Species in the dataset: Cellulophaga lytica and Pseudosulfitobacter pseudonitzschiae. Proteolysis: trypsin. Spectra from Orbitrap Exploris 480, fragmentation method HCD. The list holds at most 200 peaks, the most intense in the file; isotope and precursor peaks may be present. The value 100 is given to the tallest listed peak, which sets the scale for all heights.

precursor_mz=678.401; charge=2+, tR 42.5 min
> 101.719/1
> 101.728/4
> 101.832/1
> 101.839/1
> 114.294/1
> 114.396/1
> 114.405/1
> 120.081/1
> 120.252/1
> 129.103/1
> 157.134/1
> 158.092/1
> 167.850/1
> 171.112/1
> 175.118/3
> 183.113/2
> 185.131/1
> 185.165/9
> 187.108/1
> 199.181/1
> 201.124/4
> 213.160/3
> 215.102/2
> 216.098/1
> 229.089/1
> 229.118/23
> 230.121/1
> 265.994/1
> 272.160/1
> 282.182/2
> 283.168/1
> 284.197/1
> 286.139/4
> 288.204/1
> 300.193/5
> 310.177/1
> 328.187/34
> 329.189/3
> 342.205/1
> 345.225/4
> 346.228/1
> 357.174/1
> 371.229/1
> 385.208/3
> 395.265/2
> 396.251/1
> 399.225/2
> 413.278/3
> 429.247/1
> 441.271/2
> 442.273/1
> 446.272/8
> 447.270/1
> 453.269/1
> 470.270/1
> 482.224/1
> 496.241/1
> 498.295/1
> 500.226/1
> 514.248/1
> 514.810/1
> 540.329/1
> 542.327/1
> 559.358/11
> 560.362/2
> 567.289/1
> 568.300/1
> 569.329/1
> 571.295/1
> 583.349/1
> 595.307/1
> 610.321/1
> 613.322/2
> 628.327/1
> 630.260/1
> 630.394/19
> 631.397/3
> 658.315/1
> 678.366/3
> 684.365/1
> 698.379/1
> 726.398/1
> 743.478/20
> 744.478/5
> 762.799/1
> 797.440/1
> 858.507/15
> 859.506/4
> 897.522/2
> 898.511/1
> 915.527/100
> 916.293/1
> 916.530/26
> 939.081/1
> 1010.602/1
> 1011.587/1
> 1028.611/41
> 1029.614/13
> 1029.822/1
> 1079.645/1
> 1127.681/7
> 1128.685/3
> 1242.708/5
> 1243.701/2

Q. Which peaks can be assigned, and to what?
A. 175.118 [y1], 288.204 [y2], 345.225 [y3], 446.272 [y4], 559.358 [y5], 630.394 [y6], 743.478 [y7], 858.507 [y8], 915.527 [y9], 1028.611 [y10], 514.810 [y10 2+], 1127.681 [y11], 1242.708 [y12], 229.118 [b2], 328.187 [b3], 441.271 [b4], 498.295 [b5], 613.322 [b6], 726.398 [b7], 797.440 [b8], 158.092 [y1-NH3], 429.247 [y4-NH3], 542.327 [y5-NH3], 897.522 [y9-H2O], 1010.602 [y10-H2O], 310.177 [b3-H2O], 595.307 [b6-H2O], 201.124 [a2], 300.193 [a3], 413.278 [a4], 171.112 [IG internal], 185.165 [VI-CO internal], 187.108 [DV-CO internal], 213.160 [VI internal], 215.102 [DV internal], 272.160 [LTG internal], 286.139 [IGD internal], 385.208 [DVIG internal], 399.225 [IGDL internal], 230.121 [b2 isotope], 329.189 [b3 isotope], 346.228 [y3 isotope], 442.273 [b4 isotope], 560.362 [y5 isotope], 631.397 [y6 isotope], 744.478 [y7 isotope], 859.506 [y8 isotope], 916.530 [y9 isotope], 1029.614 [y10 isotope], 1128.685 [y11 isotope], 1243.701 [y12 isotope]

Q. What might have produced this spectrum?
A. LDVIGDLALTGIR
Match confidence: 0.99

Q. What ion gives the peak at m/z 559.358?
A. m/z 559.358 is identified as y5, representing the last 5 residues (LTGIR), charge 1+.